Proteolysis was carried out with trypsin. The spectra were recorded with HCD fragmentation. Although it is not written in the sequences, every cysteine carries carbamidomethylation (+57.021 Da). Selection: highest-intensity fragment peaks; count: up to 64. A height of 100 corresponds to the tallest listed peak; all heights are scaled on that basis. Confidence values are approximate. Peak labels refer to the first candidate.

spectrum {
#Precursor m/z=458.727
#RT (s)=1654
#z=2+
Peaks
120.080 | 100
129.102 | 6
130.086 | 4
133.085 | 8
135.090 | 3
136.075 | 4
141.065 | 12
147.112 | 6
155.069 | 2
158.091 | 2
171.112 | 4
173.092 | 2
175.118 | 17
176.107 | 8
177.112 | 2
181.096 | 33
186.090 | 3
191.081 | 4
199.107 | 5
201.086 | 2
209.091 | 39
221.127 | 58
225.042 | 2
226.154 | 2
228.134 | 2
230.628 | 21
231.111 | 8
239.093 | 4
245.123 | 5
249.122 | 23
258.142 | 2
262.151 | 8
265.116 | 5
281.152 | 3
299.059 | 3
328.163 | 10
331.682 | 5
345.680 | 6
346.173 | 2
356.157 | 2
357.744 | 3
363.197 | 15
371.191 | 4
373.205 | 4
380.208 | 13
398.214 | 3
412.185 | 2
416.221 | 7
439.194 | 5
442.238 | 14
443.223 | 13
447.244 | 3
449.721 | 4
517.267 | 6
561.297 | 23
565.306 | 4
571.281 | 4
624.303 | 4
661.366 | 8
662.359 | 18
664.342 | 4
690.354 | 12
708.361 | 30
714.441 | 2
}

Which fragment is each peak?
[(120.080, "imm(F)"), (221.127, "int. FT-CO"), (209.091, "b2"), (181.096, "a2"), (708.361, "y6"), (561.297, "y5"), (249.122, "int. FT"), (230.628, "y4²⁺"), (175.118, "y1"), (363.197, "y3"), (442.238, "y4-H2O"), (443.223, "y4-NH3"), (690.354, "y6-H2O"), (328.163, "a3"), (231.111, "int. FT-H2O"), (262.151, "y2"), (345.680, "y6-H2O²⁺"), (439.194, "b4-H2O"), (199.107, "int. TP"), (245.123, "y2-NH3"), (449.721, "precursor-H2O²⁺"), (171.112, "int. TP-CO"), (191.081, "b2-H2O"), (281.152, "y5²⁺"), (158.091, "y1-NH3"), (346.173, "y3-NH3"), (356.157, "b3")]

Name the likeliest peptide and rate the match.
[-17.0265]-QPFTPTSR (0.99)

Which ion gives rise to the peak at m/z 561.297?
For m/z 561.297, the assignment is y5: the last 5 residues (TPTSR), charge 1+.

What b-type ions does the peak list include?
b2 and b3.

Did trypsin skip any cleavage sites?
Missed cleavages: none.